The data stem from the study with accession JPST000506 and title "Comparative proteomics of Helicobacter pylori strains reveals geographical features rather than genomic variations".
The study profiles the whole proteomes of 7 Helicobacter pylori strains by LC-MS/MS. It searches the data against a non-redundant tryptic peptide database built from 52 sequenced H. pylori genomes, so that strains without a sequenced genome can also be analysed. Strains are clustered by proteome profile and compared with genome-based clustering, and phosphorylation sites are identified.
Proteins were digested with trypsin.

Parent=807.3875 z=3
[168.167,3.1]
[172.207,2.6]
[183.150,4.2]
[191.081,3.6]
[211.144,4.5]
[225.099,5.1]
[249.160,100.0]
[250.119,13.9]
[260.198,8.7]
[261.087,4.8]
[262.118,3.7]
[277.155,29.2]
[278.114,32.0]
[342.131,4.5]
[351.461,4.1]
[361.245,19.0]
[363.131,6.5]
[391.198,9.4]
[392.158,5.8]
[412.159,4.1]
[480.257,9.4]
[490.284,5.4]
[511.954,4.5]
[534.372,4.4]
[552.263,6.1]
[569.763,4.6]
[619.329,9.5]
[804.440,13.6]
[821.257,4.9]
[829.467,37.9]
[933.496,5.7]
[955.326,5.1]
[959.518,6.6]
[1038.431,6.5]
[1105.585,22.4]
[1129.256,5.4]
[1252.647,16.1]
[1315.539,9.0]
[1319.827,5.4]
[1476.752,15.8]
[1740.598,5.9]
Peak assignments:
| m/z | ion |
|---|---|
| 260.198 | y2 |
| 361.245 | y3 |
| 490.284 | y4 |
| 619.329 | y5 |
| 829.467 | y7 |
| 1105.585 | y9 |
| 1252.647 | y10 |
| 1476.752 | y12 |
| 277.155 | b2 |
| 391.198 | b3 |
| 249.160 | a2 |
| 183.150 | internal-PI-28 |
| 211.144 | internal-PI |
| 225.099 | internal-SH |
| 250.119 | internal-YN-28 |
| 262.118 | internal-NF |
| 278.114 | internal-YN |
| 392.158 | internal-NYN |
Proposed sequence: IYNYNFESHFFEPIEETIK
Confidence in the match: 99%
Close rivals: none close
PTMs: none
Calculated monoisotopic mass: 2419.1372 Da
Mass error: +1.4 ppm
From protein: Carbonic anhydrase (cynT, Q9ZN54)
Position in protein: 195-213
Organism: Helicobacter pylori
Precursor neutral mass: 2419.141 Da